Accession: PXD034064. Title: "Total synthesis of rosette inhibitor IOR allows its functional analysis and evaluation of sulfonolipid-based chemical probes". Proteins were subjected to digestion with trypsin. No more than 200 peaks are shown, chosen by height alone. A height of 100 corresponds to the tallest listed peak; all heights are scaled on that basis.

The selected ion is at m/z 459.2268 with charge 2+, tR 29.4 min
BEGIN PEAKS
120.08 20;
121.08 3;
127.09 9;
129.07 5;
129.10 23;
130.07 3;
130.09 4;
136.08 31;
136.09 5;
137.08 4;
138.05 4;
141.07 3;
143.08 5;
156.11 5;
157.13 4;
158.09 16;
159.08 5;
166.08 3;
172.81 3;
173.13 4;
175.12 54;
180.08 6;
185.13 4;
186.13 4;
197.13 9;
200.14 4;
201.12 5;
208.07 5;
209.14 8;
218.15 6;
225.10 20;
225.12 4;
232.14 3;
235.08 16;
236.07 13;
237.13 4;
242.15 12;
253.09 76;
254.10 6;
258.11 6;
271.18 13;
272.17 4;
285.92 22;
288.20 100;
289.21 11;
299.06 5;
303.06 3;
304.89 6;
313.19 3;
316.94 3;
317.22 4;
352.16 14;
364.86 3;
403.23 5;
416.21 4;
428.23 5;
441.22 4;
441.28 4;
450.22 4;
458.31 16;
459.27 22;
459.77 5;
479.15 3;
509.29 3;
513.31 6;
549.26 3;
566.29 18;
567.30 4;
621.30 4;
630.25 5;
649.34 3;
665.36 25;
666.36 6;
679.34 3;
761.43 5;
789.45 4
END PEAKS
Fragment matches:
136.08 imm(Y)
137.08 imm(Y) isotope
158.09 y1-NH3
175.12 y1
209.14 internal HV-CO
225.10 a2
235.08 b2-H2O
237.13 internal HV
253.09 b2
254.10 b2 isotope
271.18 y2-NH3
288.20 y2
289.21 y2 isotope
352.16 b3
403.23 y3
450.22 parent-H2O++
549.26 y4-NH3
566.29 y4
567.30 y4 isotope
630.25 b5
665.36 y5
666.36 y5 isotope
Interpretation: DHVYDLR
Confidence in the match: confident
Modifications: none
Chemical formula: C40H60N12O13
Theoretical neutral mass: 916.4403 Da
Intensity explained: 57%
Measured neutral mass: 916.439 Da